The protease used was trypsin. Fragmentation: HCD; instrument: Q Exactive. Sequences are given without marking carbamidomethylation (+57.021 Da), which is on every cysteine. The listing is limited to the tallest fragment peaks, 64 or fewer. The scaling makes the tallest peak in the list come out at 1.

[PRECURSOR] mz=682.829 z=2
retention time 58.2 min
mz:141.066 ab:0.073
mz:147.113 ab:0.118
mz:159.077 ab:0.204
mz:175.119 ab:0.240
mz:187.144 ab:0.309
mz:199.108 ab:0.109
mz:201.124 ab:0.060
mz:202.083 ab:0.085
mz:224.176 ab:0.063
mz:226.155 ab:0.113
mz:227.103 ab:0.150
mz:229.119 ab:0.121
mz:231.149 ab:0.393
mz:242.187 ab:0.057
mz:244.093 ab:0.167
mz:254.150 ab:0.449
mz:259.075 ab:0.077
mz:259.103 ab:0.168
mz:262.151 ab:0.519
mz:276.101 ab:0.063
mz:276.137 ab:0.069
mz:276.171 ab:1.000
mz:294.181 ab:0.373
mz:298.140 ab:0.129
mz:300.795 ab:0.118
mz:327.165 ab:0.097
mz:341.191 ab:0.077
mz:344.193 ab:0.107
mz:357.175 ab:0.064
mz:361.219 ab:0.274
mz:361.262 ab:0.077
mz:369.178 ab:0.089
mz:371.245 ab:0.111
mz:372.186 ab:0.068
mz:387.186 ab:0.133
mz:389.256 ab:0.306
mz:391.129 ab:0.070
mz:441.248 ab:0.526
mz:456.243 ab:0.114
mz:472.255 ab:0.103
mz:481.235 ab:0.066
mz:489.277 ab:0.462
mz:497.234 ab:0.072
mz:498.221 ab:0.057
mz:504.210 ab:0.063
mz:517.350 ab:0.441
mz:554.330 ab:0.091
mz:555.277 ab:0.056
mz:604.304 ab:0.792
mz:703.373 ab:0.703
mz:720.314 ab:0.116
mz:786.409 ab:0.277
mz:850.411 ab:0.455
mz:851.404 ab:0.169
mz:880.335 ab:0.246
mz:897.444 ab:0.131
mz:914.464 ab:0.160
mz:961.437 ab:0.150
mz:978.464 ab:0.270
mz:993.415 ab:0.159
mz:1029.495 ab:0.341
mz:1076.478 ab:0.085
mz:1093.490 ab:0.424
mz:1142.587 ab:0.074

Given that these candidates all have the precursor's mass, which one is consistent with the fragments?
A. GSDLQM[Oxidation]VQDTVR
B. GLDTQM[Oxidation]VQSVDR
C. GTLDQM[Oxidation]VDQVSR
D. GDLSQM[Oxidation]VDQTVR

Option C.

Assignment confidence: 99%
Interpreted peaks: 141.066 = b2-H2O | 159.077 = b2 | 175.119 = y1 | 201.124 = int(LD-CO) | 229.119 = int(LD) | 244.093 = int(DQ) | 254.150 = b3-H2O | 262.151 = y2 | 276.101 = int(QM[Oxidation]) | 344.193 = y3-NH3 | 357.175 = int(LDQ) | 361.219 = y3 | 369.178 = b4-H2O | 387.186 = b4 | 391.129 = int(DQM[Oxidation]) | 472.255 = y4-NH3 | 489.277 = y4 | 497.234 = b5-H2O | 498.221 = b5-NH3 | 504.210 = int(LDQM[Oxidation]) | 604.304 = y5 | 703.373 = y6 | 786.409 = y7-CH4SO | 850.411 = y7 | 914.464 = y8-CH4SO | 961.437 = y8-NH3 | 978.464 = y8 | 1029.495 = y9-CH4SO | 1093.490 = y9